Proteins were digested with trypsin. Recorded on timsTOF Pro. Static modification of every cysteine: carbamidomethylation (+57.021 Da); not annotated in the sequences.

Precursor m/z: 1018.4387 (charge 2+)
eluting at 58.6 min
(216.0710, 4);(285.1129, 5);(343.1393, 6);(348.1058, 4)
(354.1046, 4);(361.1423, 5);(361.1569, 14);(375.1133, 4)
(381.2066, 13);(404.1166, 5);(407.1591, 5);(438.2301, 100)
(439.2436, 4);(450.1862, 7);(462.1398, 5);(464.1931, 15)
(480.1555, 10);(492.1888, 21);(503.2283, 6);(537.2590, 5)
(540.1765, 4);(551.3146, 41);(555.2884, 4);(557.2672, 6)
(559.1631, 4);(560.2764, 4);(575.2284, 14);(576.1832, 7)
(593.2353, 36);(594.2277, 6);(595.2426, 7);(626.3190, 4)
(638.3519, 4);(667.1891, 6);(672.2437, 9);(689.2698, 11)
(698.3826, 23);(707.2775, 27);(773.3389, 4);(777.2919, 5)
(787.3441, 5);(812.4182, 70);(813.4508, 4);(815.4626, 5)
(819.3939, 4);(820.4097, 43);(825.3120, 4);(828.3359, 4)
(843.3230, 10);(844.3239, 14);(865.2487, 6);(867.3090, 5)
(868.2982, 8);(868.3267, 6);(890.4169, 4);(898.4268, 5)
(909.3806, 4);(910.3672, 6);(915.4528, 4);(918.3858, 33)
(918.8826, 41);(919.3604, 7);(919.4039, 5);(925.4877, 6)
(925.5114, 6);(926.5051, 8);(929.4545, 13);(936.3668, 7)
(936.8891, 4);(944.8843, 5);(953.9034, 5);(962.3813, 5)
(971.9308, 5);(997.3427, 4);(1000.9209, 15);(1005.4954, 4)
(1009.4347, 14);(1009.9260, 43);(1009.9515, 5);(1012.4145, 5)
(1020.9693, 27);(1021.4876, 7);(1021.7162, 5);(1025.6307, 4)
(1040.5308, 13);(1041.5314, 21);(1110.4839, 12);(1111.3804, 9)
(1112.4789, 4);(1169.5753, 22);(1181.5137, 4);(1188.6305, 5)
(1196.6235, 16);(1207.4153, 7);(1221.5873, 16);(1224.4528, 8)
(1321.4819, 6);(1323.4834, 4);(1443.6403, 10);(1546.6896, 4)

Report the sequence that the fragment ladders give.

Precursor m/z 1018.4387 at 2+ works out to 2034.863 Da neutral mass.

y-ion series, C-terminus onward, starting at 19.018 (water plus a proton):
y ion 381.2066: +362.1888 = residues not identified by this step
y ion 438.2301: +57.0235 = G
y ion 551.3146: +113.0845 = L/I
y ion 698.3826: +147.0680 = F
y ion 812.4182: +114.0356 = N
y ion 925.5114: +113.0932 = L/I
y ion 1040.5308: +115.0194 = D
y ion 1169.5753: +129.0445 = E
y ion 1443.6403: +274.0650 = a gap (could be C(+57.02) + N, in either order)
The whole peptide (MH+) lies 592.23 above the last y ion, matching residues not identified by this step

b fragments, read from the N-terminus, starting with one proton (1.007):
b ion 361.1569: +360.1496 = residues not identified by this step
b ion 492.1888: +131.0319 = M
b ion 593.2353: +101.0465 = T
b ion 707.2775: +114.0422 = N
b ion 867.3090: +160.0315 = C(+57.02)
b ion 1111.3804: +244.0714 = a gap (could be D + E, or M(+15.99) + P, in either order)
b ion 1224.4528: +113.0724 = L/I

Combined: <gap 360.1496>MTNCEDLNFLG<gap 362.1888>. These steps give only the mass of each gap. Mass does not tell L from I, so L stands for either.

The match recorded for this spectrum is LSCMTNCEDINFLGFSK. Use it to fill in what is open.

360.1496 Da is LSC[+57.0215], whose residues add up to 360.147.
362.1888 Da is FSK, whose residues add up to 362.195.
Calculated mass 2034.885 Da; observed 2034.863 Da.

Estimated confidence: 99%
Peak annotations: b_3-H2O+ (343.1393); b_3+ (361.1569); y_3+ (381.2066); internal-NCE (404.1166); y_4+ (438.2301); a_4+ (464.1931); internal-SCMT (480.1555); b_4+ (492.1888); y_5+ (551.3146); b_5-H2O+ (575.2284); b_5+ (593.2353); b_6-H2O+ (689.2698); y_6+ (698.3826); b_6+ (707.2775); y_7+ (812.4182); b_7+ (867.3090); y_15-H2O++ (909.3806); y_15++ (918.3858); y_15++ isotope (918.8826); y_8+ (925.5114); prec-H2O++ (1009.4347); prec-NH3++ (1009.9260); y_9+ (1040.5308); b_9+ (1111.3804); y_10+ (1169.5753); b_10-NH3+ (1207.4153); b_10+ (1224.4528); b_11-NH3+ (1321.4819); y_12+ (1443.6403)